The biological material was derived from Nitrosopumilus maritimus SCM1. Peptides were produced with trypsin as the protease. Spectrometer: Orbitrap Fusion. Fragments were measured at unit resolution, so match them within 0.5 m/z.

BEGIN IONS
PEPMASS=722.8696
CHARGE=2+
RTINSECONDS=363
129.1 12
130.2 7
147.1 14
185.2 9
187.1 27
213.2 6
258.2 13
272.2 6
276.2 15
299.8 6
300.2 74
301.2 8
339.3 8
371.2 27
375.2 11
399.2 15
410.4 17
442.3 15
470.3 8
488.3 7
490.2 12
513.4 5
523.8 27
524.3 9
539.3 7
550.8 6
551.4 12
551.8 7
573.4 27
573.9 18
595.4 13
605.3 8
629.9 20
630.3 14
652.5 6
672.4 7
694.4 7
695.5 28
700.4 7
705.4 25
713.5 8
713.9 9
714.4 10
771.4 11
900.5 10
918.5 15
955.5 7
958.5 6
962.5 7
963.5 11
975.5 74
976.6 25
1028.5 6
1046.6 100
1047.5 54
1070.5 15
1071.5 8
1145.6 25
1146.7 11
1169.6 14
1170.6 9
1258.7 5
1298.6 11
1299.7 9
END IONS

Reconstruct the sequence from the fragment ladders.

From precursor m/z 722.8696 and charge 2+, the neutral mass comes to 1443.725 Da.

From a start of water plus a proton (19.018), the y ions read from the C-terminal end:
y1 147.1: +128.1 = K/Q
y2 276.2: +129.1 = E
y3 375.2: +99.0 = V
y4 490.2: +115.0 = D
y5 605.3: +115.1 = D
y ion 918.5: +313.2 = a gap that this step does not resolve
y ion 975.5: +57.0 = G
y ion 1046.6: +71.1 = A
y ion 1145.6: +99.0 = V
y ion 1258.7: +113.1 = L/I
Gap between the last y ion and the whole peptide (MH+): 186.0 = a gap, perhaps W, or A + D, or E + G, or S + V

Here is the b series, read from the N-terminus and starting from a proton (1.007):
b ion 187.1: +186.1 = a gap, perhaps W, or A + D, or E + G, or S + V
b ion 300.2: +113.1 = L/I
b ion 399.2: +99.0 = V
b ion 470.3: +71.1 = A
b ion 955.5: +485.2 = a gap that this step does not resolve
b ion 1070.5: +115.0 = D
b ion 1169.6: +99.1 = V
b ion 1298.6: +129.0 = E
The gap from the last b ion to the whole peptide (MH+, less water) is 128.1, which corresponds to K/Q

Together the steps give [186.1 Da]LVAG[313.2 Da]DDVE(K/Q), with each open stretch written as its mass. Each L may be isoleucine.

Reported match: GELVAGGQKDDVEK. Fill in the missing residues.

GE weighs 186.064, for the gap of 186.1.
GQK weighs 313.175, for the gap of 313.2.
Its calculated mass is 1443.721 Da, and the precursor gives 1443.725.

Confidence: near certain, 99%
Marked peaks: 129.1 [y1-H2O+], 147.1 [y1+], 187.1 [b2+], 258.2 [y2-H2O+], 272.2 [a3+], 276.2 [y2+], 300.2 [b3+], 371.2 [a4+], 375.2 [y3+], 399.2 [b4+], 442.3 [a5+], 470.3 [b5+], 488.3 [y9++], 490.2 [y4+], 523.8 [y10++], 573.4 [y11++], 605.3 [y5+], 629.9 [y12++], 713.9 [parent-H2O++], 900.5 [y8-H2O+], 918.5 [y8+], 955.5 [b10+], 958.5 [y9-NH3+], 975.5 [y9+], 976.6 [y9+ M+1], 1028.5 [y10-H2O+], 1046.6 [y10+], 1047.5 [y10+ M+1], 1070.5 [b11+], 1071.5 [b11+ M+1], 1145.6 [y11+], 1146.7 [y11+ M+1], 1169.6 [b12+], 1170.6 [b12+ M+1], 1258.7 [y12+], 1298.6 [b13+], 1299.7 [b13+ M+1]